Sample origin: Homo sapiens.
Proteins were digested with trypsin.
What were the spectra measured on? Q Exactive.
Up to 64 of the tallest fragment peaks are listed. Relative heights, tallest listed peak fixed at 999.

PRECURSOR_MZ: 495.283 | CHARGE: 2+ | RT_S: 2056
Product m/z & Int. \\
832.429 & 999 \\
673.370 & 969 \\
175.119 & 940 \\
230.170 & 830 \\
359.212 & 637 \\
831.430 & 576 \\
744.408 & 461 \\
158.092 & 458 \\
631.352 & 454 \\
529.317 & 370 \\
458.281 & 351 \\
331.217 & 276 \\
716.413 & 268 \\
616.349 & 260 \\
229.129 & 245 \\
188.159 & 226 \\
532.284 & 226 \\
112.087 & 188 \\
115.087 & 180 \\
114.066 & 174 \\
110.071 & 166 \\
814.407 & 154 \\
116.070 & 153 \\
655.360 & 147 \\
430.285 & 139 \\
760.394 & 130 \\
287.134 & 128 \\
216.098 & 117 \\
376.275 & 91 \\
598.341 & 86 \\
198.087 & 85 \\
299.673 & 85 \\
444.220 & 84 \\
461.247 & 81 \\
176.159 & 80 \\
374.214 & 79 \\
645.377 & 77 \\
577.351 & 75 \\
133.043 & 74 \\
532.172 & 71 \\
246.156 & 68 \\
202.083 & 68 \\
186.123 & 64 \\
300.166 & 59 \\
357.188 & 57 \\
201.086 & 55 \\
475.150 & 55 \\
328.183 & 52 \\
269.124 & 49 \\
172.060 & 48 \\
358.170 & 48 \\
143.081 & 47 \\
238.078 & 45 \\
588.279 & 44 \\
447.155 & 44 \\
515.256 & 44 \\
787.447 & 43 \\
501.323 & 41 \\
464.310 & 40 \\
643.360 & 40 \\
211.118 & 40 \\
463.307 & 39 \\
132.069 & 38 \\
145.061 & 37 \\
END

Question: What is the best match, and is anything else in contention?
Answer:
#1 [+229.1629]-EVASGAAR: near certain, 99%

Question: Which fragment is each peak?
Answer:
- 112.087: imm(R-NH3)
- 115.087: internal AA-CO
- 143.081: internal AA
- 145.061: internal SG
- 158.092: y1-NH3
- 175.119: y1
- 198.087: internal ASG-H2O
- 216.098: internal ASG
- 229.129: y2-NH3
- 230.170: whole tag
- 246.156: y2
- 287.134: internal ASGA
- 300.166: y3-NH3
- 331.217: a1
- 357.188: y4-NH3
- 359.212: b1
- 374.214: y4
- 430.285: a2
- 444.220: y5-NH3
- 458.281: b2
- 461.247: y5
- 501.323: a3
- 515.256: y6-NH3
- 529.317: b3
- 532.284: y6
- 598.341: b4-H2O
- 616.349: b4
- 631.352: y7
- 645.377: a5
- 655.360: b5-H2O
- 673.370: b5
- 716.413: a6
- 744.408: b6

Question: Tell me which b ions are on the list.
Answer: b1, b2, b3, b4, b5 and b6.

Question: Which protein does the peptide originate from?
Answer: C-terminal-binding protein 1 (CTBP1, Q13363), residues 164 to 171; number of other genes with the same peptide: 1.

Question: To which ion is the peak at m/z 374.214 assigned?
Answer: The peak at m/z 374.214 is the ion y4, which here means the last 4 residues (GAAR), charge 1+.

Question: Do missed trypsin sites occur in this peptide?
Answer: Count: 0.